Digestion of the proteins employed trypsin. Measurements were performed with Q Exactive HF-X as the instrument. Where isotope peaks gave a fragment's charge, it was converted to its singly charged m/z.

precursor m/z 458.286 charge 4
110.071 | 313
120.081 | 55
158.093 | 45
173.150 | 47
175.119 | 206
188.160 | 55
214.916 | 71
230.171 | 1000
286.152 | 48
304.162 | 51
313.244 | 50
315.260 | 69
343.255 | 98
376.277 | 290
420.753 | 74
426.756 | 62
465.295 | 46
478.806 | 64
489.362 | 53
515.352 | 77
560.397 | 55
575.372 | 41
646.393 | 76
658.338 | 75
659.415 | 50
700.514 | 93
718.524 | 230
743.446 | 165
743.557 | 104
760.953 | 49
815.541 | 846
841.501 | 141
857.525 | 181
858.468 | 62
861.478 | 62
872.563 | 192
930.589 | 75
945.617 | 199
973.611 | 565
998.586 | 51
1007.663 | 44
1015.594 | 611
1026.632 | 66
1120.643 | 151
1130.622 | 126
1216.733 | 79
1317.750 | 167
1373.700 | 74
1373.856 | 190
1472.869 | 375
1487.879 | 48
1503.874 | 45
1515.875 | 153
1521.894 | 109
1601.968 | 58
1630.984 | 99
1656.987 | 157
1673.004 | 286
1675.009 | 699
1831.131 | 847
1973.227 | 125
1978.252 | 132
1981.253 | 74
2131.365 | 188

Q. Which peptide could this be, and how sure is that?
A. (+229.16)-IK(+229.16)N(+0.98)GTPPMRK(+229.16), probability 99%

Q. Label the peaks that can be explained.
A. y1 +K(+229.16) = 376.277, y5 = 857.525, y7 +GT = 1015.594, y8 +N(+0.98) = 1130.622, y9 +K(+229.16) = 1487.879, b1 +(+229.16)-I = 343.255, b2 +K(+229.16) = 700.514, b3 +N(+0.98) = 815.541, b4 +G = 872.563, b5 +T = 973.611, y2-NH3 = 515.352, y3-NH3 = 646.393, y4-NH3 = 743.446, y5-NH3++ = 420.753, a1 = 315.260, a5 = 945.617, cleaved tag = 230.171

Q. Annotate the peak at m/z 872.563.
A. m/z 872.563 is assigned as b4, that is, the first 4 residues (IKNG), charge 1+.

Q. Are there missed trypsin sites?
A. 2: after K2 and R9.

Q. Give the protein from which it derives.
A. Splicing factor 3B subunit 1 (SF3B1, O75533), residues 504 to 513.

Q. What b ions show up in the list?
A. b1, b2, b3, b4 and b5.